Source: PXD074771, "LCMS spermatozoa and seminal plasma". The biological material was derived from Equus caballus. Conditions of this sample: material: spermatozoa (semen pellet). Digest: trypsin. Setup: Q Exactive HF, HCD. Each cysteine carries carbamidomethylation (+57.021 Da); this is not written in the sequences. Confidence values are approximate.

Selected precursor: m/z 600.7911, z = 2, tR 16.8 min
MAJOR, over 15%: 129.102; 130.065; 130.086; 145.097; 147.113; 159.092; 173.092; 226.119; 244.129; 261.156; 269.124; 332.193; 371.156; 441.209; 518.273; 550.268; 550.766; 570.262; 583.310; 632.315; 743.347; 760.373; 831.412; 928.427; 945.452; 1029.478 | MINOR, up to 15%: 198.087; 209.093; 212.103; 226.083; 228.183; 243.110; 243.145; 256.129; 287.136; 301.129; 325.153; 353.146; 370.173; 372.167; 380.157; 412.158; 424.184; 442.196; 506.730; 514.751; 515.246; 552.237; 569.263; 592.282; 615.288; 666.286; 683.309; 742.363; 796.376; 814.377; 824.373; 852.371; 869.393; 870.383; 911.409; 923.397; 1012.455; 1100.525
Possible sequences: {"TAT(-h2o)NAQNWANK": "90%"}
Mods: dehydration on T3
Elemental formula: C51H77N17O17
Error: -0.6 ppm
Intensity explained: 75%
Bond coverage: 10 of 10
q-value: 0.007
Neutral mass: 1199.568 Da
Matched peaks:
m/z 129.102: y(1)-H2O
m/z 261.156: y(2)
m/z 145.097: a(2)
m/z 332.193: y(3)
m/z 173.092: b(2)
m/z 147.113: y(1)
m/z 632.315: y(5)
m/z 831.412: y(7)
m/z 760.373: y(6)
m/z 518.273: y(4)
m/z 743.347: y(6)-NH3
m/z 244.129: y(2)-NH3
m/z 159.092: immonium W
m/z 550.766: y(10)(2+) isotope
m/z 269.124: int. AT(-h2o)N
m/z 550.268: y(10)(2+)
m/z 130.086: y(1)-NH3
m/z 928.427: y(8)-NH3
m/z 945.452: y(8)
m/z 441.209: b(5)
m/z 353.146: b(4)-NH3
m/z 592.282: p-NH3(2+)
m/z 198.087: int. T(-h2o)N
m/z 814.377: y(7)-NH3
m/z 683.309: b(7)
m/z 424.184: b(5)-NH3
m/z 256.129: b(3)
m/z 372.167: int. NWA
m/z 666.286: b(7)-NH3
m/z 615.288: y(5)-NH3
m/z 552.237: b(6)-NH3
m/z 370.173: b(4)
m/z 301.129: int. NW
m/z 243.145: y(2)-H2O
m/z 569.263: b(6)
m/z 514.751: y(9)(2+)
m/z 869.393: b(8)
m/z 923.397: b(9)-NH3
m/z 243.110: int. QN
m/z 852.371: b(8)-NH3